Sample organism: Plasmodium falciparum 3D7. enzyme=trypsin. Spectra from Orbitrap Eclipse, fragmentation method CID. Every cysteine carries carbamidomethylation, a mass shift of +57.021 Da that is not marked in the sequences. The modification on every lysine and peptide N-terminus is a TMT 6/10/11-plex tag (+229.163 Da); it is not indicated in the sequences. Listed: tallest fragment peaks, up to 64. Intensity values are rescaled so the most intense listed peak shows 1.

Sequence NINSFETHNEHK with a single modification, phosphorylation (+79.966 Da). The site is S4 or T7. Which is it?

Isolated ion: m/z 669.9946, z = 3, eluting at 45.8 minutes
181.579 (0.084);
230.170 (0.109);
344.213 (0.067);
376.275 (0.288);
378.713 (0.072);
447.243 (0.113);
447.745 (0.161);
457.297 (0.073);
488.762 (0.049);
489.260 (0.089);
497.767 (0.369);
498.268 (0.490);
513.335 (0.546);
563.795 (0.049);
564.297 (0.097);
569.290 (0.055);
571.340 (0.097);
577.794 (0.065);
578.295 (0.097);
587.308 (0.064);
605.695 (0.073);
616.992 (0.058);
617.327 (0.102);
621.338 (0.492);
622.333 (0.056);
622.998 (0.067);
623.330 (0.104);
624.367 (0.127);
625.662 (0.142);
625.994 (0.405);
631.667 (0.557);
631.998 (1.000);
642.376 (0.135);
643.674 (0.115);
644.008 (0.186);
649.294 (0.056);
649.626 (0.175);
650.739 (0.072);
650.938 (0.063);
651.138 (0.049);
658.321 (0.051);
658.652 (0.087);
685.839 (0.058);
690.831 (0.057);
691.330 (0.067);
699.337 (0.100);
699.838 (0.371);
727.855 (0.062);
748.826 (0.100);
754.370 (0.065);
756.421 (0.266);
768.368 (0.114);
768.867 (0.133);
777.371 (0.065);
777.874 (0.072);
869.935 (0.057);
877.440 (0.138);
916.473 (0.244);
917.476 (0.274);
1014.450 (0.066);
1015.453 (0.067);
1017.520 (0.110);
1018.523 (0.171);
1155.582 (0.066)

y6++ at 497.767 and b6 at 1014.450 will fit S4 but will not fit T7. The peptide is NINS[Phospho]FETHNEHK, with the modification on S4.

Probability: 0.99
Marked peaks: 230.170 [intact tag]; 344.213 [b1]; 376.275 [y1]; 378.713 [y4++]; 447.243 [y5++]; 457.297 [b2]; 488.762 [y6-H2O++]; 497.767 [y6++]; 513.335 [y2]; 571.340 [b3]; 577.794 [b8-H3PO4++]; 624.367 [y3-H2O]; 642.376 [y3]; 699.337 [b10-H3PO4++]; 756.421 [y4]; 916.473 [b6-H3PO4]; 917.476 [b6-H3PO4 13C]; 1014.450 [b6]; 1015.453 [b6 13C]; 1017.520 [b7-H3PO4]